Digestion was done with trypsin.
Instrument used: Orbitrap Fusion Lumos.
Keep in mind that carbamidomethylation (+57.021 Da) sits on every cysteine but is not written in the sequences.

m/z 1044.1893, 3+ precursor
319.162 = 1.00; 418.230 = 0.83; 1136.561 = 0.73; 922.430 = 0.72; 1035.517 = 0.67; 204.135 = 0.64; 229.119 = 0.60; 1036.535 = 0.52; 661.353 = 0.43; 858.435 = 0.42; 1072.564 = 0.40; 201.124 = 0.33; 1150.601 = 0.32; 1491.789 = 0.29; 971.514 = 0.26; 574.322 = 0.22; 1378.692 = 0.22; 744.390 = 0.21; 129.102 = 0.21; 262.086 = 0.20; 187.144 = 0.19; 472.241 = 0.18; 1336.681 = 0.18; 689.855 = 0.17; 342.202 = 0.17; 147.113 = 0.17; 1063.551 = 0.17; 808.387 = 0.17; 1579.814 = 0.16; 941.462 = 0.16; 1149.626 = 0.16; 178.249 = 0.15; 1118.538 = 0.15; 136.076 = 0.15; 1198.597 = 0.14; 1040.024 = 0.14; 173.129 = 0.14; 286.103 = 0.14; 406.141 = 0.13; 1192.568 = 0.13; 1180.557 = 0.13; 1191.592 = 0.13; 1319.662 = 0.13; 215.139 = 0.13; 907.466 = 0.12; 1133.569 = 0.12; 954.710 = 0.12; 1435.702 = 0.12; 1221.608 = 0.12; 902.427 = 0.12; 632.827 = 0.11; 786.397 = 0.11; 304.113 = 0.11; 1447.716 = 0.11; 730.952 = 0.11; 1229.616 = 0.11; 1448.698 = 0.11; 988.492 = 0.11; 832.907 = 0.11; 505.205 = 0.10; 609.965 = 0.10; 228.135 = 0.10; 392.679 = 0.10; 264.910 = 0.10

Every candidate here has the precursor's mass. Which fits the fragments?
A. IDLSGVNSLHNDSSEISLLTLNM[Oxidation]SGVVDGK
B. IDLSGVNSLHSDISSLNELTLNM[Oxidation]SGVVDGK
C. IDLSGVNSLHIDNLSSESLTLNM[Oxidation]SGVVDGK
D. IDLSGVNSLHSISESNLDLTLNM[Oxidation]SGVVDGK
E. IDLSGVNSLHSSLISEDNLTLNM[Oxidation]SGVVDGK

Option C. Looking at matched b and y ions, we get 16 for A, 17 for B, 21 for C, 15 for D and 15 for E.

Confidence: secure
Peak identities: 319.162 = y3, 418.230 = y4, 1136.561 = y11, 922.430 = y9, 1035.517 = y10, 204.135 = y2, 229.119 = b2, 1036.535 = b10, 661.353 = y7, 858.435 = y9-CH4SO, 1072.564 = y11-CH4SO, 201.124 = a2, 1491.789 = b14, 971.514 = y10-CH4SO, 574.322 = y6, 1378.692 = b13, 744.390 = y8-CH4SO, 129.102 = y1-H2O, 262.086 = NM[Oxidation] internal, 187.144 = LT-CO internal, 1336.681 = y13, 689.855 = b13++, 342.202 = b3, 147.113 = y1, 808.387 = y8, 941.462 = b18++, 1149.626 = b11, 1040.024 = b20-NH3++, 286.103 = SSE-H2O internal, 406.141 = NM[Oxidation]SG internal, 1319.662 = y13-NH3, 215.139 = LT internal, 632.827 = b12++, 786.397 = b8, 304.113 = SSE internal, 1447.716 = y14-H2O, 1448.698 = y14-NH3, 228.135 = NL internal